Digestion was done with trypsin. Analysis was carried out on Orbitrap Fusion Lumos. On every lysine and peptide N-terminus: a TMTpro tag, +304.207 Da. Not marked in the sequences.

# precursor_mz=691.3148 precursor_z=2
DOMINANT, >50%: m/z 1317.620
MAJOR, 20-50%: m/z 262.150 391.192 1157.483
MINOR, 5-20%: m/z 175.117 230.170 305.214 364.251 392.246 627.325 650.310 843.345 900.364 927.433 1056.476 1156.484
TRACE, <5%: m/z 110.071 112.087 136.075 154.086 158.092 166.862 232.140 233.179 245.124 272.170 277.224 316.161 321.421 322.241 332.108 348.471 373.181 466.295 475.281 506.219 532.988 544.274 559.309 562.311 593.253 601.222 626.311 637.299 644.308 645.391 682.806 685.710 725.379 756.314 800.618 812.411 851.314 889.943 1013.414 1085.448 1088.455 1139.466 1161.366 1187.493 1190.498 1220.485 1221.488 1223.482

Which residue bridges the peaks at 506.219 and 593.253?
The residue mass of serine (S) is 87.032, which matches the gap of 87.034.

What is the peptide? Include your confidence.
SM[Oxidation]SYSDESR - 99%

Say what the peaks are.
| m/z | ion |
|---|---|
| 175.117 | y1 +R |
| 262.150 | y2 +S |
| 391.192 | y3 +E |
| 506.219 | y4 +D |
| 593.253 | y5 +S |
| 756.314 | y6 +Y |
| 843.345 | y7 +S |
| 392.246 | b1 +S |
| 626.311 | b3 +M[Oxidation]S |
| 158.092 | y1-NH3 |
| 245.124 | y2-NH3 |
| 373.181 | y3-H2O |
| 475.281 | b2-CH4SO |
| 562.311 | b3-CH4SO |
| 725.379 | b4-CH4SO |
| 812.411 | b5-CH4SO |
| 927.433 | b6-CH4SO |
| 1056.476 | b7-CH4SO |
| 364.251 | a1 |
| 332.108 | internal-SDE |
| 112.087 | immonium R-NH3 |
| 136.075 | immonium Y |
| 305.214 | whole tag |

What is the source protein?
Serine/threonine-protein kinase SMG1 (Smg1, Q8BKX6), residues 138 to 146.

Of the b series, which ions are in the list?
b1 and b3.